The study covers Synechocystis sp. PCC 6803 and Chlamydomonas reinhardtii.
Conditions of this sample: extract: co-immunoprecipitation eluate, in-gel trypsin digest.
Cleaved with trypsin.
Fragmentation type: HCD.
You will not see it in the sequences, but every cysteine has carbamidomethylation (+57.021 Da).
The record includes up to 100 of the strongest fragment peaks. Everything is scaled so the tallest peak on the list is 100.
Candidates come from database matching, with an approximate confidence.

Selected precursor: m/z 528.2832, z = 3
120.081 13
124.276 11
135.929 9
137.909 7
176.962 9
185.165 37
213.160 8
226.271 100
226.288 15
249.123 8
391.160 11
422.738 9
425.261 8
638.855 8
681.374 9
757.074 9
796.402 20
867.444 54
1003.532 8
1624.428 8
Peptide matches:
1) VIEFNIADQQLHR | probable
Modifications: none; Theoretical neutral mass: 1581.8263 Da; Intensity explained: 44%; Taxon: Chlamydomonas reinhardtii; Order not fixed by the main ion series: V1-I2, E3-I6, L11-R13
Matched peaks: 120.081 [Imm-F], 185.165 [a2], 213.160 [b2], 391.160 [int(EFN)], 425.261 [y3], 681.374 [y5], 796.402 [y6], 867.444 [y7]